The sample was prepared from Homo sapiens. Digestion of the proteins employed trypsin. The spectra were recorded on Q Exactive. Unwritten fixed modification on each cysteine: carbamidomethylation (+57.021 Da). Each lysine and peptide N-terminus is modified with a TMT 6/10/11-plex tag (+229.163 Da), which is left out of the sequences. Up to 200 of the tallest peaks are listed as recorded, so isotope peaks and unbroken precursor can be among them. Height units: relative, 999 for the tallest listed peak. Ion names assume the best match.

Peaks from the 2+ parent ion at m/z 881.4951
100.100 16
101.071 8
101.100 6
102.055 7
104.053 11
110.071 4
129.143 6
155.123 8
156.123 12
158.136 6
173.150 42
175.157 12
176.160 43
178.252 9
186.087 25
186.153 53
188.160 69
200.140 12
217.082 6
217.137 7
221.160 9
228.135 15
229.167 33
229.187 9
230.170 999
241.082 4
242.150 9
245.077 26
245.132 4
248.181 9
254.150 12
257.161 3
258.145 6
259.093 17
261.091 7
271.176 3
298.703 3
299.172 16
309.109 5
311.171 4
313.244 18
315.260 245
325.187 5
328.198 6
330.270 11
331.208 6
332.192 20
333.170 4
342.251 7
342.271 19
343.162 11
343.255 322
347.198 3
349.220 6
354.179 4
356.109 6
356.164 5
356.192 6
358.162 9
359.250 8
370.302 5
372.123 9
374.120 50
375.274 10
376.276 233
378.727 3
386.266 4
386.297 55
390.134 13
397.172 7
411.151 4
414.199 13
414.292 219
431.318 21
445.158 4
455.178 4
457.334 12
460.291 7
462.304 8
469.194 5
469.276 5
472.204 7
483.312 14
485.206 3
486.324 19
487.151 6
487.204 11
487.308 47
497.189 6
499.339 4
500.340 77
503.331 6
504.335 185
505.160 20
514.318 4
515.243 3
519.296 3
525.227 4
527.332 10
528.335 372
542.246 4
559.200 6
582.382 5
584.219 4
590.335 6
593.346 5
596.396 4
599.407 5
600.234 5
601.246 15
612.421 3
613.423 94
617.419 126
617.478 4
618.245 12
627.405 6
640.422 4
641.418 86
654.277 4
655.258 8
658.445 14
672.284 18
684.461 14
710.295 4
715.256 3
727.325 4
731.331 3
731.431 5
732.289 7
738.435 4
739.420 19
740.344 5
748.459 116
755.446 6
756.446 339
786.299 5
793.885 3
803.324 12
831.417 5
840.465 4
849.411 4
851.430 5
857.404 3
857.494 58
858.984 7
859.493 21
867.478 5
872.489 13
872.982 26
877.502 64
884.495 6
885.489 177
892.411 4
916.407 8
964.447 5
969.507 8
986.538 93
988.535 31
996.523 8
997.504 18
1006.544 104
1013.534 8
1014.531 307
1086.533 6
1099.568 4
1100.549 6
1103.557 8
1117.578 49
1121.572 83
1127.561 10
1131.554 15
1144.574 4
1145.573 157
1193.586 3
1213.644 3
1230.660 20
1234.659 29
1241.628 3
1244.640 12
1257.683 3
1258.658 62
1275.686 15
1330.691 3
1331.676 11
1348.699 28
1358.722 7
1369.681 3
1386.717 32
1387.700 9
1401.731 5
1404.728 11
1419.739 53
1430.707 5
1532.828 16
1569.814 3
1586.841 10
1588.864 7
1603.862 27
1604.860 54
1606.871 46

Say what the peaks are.
imm. Q at 101.071, imm. E at 102.055, imm. M at 104.053, tag reporter at 129.143, int(AN) at 186.087, int(NI-CO) at 200.140, int(DE-CO) at 217.082, int(ML-CO) at 217.137, int(NI) at 228.135, whole tag at 230.170, int(EE-H2O) at 241.082, int(LQ) at 242.150, int(DE) at 245.077, int(ML) at 245.132, int(EE) at 259.093, int(EM) at 261.091, int(ANI) at 299.172, a1 at 315.260, int(NID) at 343.162, b1 at 343.255, int(DEE-H2O) at 356.109, int(IDE) at 358.162, y1-NH3 at 359.250, int(EEM-H2O) at 372.123, int(DEE) at 374.120, y1 at 376.276, a2 at 386.297, int(EEM) at 390.134, int(ANID) at 414.199, b2 at 414.292, int(NIDE) at 472.204, y2-H2O at 486.324, int(IDEE) at 487.204, y2-NH3 at 487.308, a3 at 500.340, y2 at 504.335, int(DEEM) at 505.160, b3 at 528.335, y3-H2O at 599.407, a4 at 613.423, y3 at 617.419, b4 at 641.418, y4-NH3 at 731.431, b5-H2O at 738.435, b5-NH3 at 739.420, y4 at 748.459, b5 at 756.446, a6 at 857.494, y5-H2O at 859.493, b6-H2O at 867.478, prec-H2O++ at 872.489, prec-NH3++ at 872.982, y5 at 877.502, b6 at 885.489, a7 at 986.538, y6-H2O at 988.535, b7-H2O at 996.523, b7-NH3 at 997.504, y6 at 1006.544, b7 at 1014.531, y7-H2O at 1103.557, a8 at 1117.578, y7 at 1121.572, b8-H2O at 1127.561, b8 at 1145.573, a9 at 1230.660, y8 at 1234.659, b9-NH3 at 1241.628, b9 at 1258.658, y9-H2O at 1330.691, y9-NH3 at 1331.676, y9 at 1348.699, a10 at 1358.722, b10-NH3 at 1369.681, b10 at 1386.717, y10-H2O at 1401.731, y10 at 1419.739

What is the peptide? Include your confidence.
LANIDEEMLQK
Probability: 99%
Competing matches: nothing close

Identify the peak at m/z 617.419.
Identity of m/z 617.419: y3 - the last 3 residues (LQK), charge 1+.